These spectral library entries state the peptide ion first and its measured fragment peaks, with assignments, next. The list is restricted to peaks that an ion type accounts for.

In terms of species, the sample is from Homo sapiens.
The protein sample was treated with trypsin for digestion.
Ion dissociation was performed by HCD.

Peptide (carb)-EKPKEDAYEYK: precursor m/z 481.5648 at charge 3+
129.102	100	y1-H2O
130.086	19	y1-NH3
136.076	37	imm(Y)
145.061	3	a1
147.113	22	y1
173.056	3	b1
284.125	3	b2-NH3
292.166	3	y2-H2O
310.176	30	y2
337.187	3	internal-PKE-H2O
355.199	5	internal-PKE
364.150	3	internal-AYE
421.207	10	b7^2
439.220	3	y3
470.225	3	internal-PKED
479.177	3	internal-EDAY
523.246	5	y8^2
541.262	3	internal-PKEDA
571.771	8	y9^2
602.282	8	y4
673.319	7	y5
788.347	6	y6
899.380	3	y7-H2O
917.390	10	y7
1045.480	3	y8
Probability: 0.99